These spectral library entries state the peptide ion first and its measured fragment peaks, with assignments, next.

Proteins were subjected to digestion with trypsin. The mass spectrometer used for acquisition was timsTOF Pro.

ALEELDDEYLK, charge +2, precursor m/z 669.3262
[1153.5179, 100.0] = y9
[782.3470, 98.3] = y6
[1024.4840, 81.2] = y8
[895.4390, 78.8] = y7
[1025.4750, 26.4]
[1135.5081, 23.4] = y9-H2O
[667.3240, 18.9] = y5
[1007.4480, 15.8] = y8-NH3
[1339.6230, 11.7]
[765.2970, 11.1]
[443.2090, 11.1] = b4
[552.2980, 10.4] = y4
[584.2140, 10.4]
[633.8100, 8.8] = y10^2
[707.3200, 8.5]
[259.0920, 8.3] = int EE
[636.2470, 8.0]
[372.1770, 7.3]
[876.3090, 5.6]
[792.3370, 5.5]
[559.2510, 5.3]
[423.2580, 5.2] = y3
[894.3370, 5.0]
[602.2250, 4.7]
[731.2720, 4.7]
[618.1880, 4.7]
[314.1700, 4.5] = b3
[424.2060, 4.4]
[293.1130, 4.3] = int EY
[523.1610, 4.0] = int DDEY
[786.3370, 3.9] = b7
[415.2120, 3.8]
[1117.5140, 3.7]
[215.1380, 3.6]
[771.3470, 3.6]
[714.2680, 3.4]
[245.0730, 3.4] = int DE
[1247.5909, 3.2]
[965.4340, 3.2]
[534.2830, 3.0] = y4-H2O
[608.2530, 3.0]
[408.1400, 2.9] = int DEY
[231.0970, 2.9] = int EE-CO
[1120.5070, 2.9]
[513.2460, 2.8]
[696.2620, 2.8]
[749.3310, 2.7]
[445.2020, 2.7]
[528.2970, 2.6]
[568.2120, 2.6]
[260.1940, 2.6] = y2
[598.8980, 2.6]
[687.3010, 2.5]
[545.2350, 2.4]
[485.2660, 2.4]
[811.3710, 2.4]
[763.2320, 2.3]
[1277.6379, 2.3]
[754.8610, 2.3]
[326.1660, 2.2]
[746.3430, 2.2]
[604.2890, 2.1]
[1006.4560, 2.1] = y8-H2O
[241.0850, 2.1]
How sure: 99%

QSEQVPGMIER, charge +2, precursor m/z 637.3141
[702.3570, 100.0] = y6
[1255.5990, 61.6]
[1272.6219, 27.3]
[929.4810, 12.0] = y8
[456.1740, 11.9] = b4-NH3
[1058.5229, 11.7] = y9
[801.4240, 11.6] = y7
[572.2710, 10.0] = b5
[345.1380, 8.1] = b3
[627.8060, 7.3]
[555.2400, 6.9] = b5-NH3
[527.2420, 6.6]
[1238.5730, 6.2]
[1259.6121, 5.3]
[821.4430, 5.2]
[605.2990, 4.8] = y5
[892.4810, 4.4]
[947.3940, 3.9]
[685.3250, 3.8] = y6-NH3
[1007.5260, 3.8]
[554.2510, 3.6] = b5-H2O
[510.2040, 3.5]
[884.4100, 3.3]
[438.1600, 3.2]
[593.3370, 3.1]
[619.2920, 3.0]
[526.2620, 2.9]
[258.1070, 2.8] = int EQ
[1146.5699, 2.6]
[1004.5520, 2.5]
[577.7910, 2.4]
[388.1580, 2.3]
[502.7320, 2.2]
[327.1270, 2.2] = b3-H2O
[988.5040, 2.2]
[550.2830, 2.1]
[564.2130, 2.1]
[473.1970, 2.1] = b4
[657.3390, 2.1]
[544.2730, 2.1] = a5
[886.4220, 2.0]
[1006.5340, 2.0]
[621.2000, 1.9]
[692.4010, 1.9]
[662.3700, 1.9]
[548.2780, 1.8] = y4
[1212.6080, 1.8]
[529.2650, 1.8]
[887.3720, 1.8]
[521.2560, 1.7] = y9-NH3^2
[535.2300, 1.6]
[516.2670, 1.6]
[976.4690, 1.5]
[444.2140, 1.5]
[563.2760, 1.5]
[1031.4700, 1.4]
[526.1600, 1.4]
[404.2180, 1.3]
[913.4500, 1.3]
[531.2360, 1.3]
[1073.4960, 1.3]
[421.2110, 1.3]
[725.2640, 1.3]
[497.2180, 1.3]
How sure: 99%